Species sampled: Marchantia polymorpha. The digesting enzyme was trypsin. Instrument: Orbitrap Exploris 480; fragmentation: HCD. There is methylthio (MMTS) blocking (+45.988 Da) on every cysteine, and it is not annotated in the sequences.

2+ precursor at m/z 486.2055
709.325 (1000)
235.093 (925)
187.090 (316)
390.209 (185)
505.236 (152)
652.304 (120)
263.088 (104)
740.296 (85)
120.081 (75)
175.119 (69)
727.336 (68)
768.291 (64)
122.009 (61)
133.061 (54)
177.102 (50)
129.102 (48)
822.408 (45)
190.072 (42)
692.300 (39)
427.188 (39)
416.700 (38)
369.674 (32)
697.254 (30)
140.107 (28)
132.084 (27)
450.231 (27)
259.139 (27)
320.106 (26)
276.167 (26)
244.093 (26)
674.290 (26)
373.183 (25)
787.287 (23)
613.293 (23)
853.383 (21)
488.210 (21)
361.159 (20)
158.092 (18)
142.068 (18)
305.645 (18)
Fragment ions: 175.119 y1 +R | 276.167 y2 +T | 390.209 y3 +N | 505.236 y4 +D | 652.304 y5 +F | 709.325 y6 +G | 822.408 y7 +L | 263.088 b2 +CL | 320.106 b3 +G | 158.092 y1-17 | 259.139 y2-17 | 373.183 y3-17 | 488.210 y4-17 | 692.300 y6-17 | 122.009 a1 | 235.093 a2 | 120.081 immonium F
Rank 1: CLGFDNTR
Est. probability: 99%
Error: -3.7 ppm
Backbone bonds with an ion: 7 of 7
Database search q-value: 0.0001